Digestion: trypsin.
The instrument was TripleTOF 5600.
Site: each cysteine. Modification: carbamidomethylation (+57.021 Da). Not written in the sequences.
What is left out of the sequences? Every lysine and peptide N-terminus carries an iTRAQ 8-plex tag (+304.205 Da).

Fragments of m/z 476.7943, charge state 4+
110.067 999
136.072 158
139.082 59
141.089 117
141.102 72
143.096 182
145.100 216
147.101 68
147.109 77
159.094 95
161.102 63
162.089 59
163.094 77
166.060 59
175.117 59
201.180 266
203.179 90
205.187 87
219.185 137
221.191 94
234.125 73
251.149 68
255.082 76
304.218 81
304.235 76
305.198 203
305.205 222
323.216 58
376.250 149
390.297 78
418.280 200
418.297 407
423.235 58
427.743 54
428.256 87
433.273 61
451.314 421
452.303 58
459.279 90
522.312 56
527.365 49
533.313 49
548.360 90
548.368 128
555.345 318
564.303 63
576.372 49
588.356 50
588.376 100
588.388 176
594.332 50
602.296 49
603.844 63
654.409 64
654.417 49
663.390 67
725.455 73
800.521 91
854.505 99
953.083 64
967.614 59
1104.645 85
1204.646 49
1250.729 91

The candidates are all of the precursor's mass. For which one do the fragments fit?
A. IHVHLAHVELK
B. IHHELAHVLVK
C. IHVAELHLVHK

Candidate C: IHVAELHLVHK. Compare the matched b and y ions: 5 for A, 3 for B and 10 for C.

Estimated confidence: high, 99%
Labelled peaks:
451.31,y(1)
588.38,y(2)
800.52,y(4)
1250.73,y(8)
418.30,b(1)
555.35,b(2)
654.42,b(3)
725.46,b(4)
854.51,b(5)
1104.65,b(7)
390.30,a(1)
527.37,a(2)
110.07,imm(H)